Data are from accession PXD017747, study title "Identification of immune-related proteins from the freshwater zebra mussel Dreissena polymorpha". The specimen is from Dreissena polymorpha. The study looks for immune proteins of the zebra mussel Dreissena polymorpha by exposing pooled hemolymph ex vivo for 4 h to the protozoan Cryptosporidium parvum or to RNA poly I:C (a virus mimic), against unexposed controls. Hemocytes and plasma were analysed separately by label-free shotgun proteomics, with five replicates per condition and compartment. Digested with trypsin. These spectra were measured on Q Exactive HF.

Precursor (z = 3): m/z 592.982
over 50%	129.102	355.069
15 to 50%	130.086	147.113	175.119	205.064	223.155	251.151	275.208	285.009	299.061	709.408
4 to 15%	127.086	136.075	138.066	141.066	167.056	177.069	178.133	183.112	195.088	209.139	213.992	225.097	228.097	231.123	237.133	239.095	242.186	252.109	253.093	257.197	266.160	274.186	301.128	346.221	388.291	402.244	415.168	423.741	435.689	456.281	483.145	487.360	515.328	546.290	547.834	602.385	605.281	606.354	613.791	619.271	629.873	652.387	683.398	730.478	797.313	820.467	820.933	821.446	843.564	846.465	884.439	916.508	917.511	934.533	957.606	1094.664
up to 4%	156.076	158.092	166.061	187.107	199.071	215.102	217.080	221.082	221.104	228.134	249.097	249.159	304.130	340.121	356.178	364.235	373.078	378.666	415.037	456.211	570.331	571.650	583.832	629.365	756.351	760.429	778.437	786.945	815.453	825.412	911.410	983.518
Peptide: M(ox)GSEVYHNLKDVIKK (99%)
Modified residues: oxidation on M1 | Molecular formula: C78H129N21O24S | Theoretical neutral mass: 1775.9240 Da | Cleavages seen: 12 of 14 | Organism: Dreissena polymorpha | Precursor neutral mass: 1775.924 Da | Order taken from the database: S3-V5
Fragment ions: y1-H2O+ at 129.102 | y1-NH3+ at 130.086 | immonium Y at 136.075 | b2-CH4SO+ at 141.066 | y1+ at 147.113 | a2+ at 177.069 | b2+ at 205.064 | b3-CH4SO+ at 228.097 | y2-H2O+ at 257.197 | y2+ at 275.208 | y3+ at 388.291 | b5-CH4SO+ at 456.211 | LKDV internal at 456.281 | y4+ at 487.360 | y9++ at 547.834 | prec-CH4SO+++ at 571.650 | y5+ at 602.385 | b6-CH4SO+ at 619.271 | y10++ at 629.365 | y6+ at 730.478 | y13-NH3++ at 778.437 | y13++ at 786.945 | y14++ at 815.453 | y7+ at 843.564 | y8+ at 957.606 | y9+ at 1094.664